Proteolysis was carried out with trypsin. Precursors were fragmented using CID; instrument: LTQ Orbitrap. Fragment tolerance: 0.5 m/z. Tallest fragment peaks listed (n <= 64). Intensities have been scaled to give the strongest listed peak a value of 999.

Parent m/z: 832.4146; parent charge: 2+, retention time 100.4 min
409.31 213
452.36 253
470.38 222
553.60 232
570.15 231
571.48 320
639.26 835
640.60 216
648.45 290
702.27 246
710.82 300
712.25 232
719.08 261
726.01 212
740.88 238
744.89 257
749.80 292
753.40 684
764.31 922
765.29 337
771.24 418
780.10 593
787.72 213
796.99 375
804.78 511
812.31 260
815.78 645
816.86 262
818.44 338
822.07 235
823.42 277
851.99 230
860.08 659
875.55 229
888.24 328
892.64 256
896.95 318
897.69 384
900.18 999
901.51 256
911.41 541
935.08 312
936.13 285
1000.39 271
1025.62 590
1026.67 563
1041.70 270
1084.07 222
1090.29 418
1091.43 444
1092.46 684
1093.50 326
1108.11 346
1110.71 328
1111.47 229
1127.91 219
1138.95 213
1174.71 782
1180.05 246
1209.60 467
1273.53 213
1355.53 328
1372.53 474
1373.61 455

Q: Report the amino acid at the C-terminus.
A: Serine [S].

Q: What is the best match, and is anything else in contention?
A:
1. YSQFINFPIYVWS	very strong

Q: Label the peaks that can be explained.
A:
  639.26 b5
  753.40 b6
  764.31 y6
  765.29 y6 iso1
  823.42 parent-H2O^2
  900.18 b7
  911.41 y7
  1025.62 y8
  1110.71 b9
  1273.53 b10
  1372.53 b11
  1373.61 b11 iso1

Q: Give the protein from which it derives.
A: Endoplasmin (HSP90B1, P14625), residues 271 to 283.

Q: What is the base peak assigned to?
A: At m/z 900.18: b7, corresponding to the first 7 residues (YSQFINF), charge 1+.

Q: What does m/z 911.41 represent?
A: The peak at m/z 911.41 belongs to y7, i.e. the last 7 residues (FPIYVWS), charge 1+.

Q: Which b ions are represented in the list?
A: b5, b6, b7, b9, b10 and b11.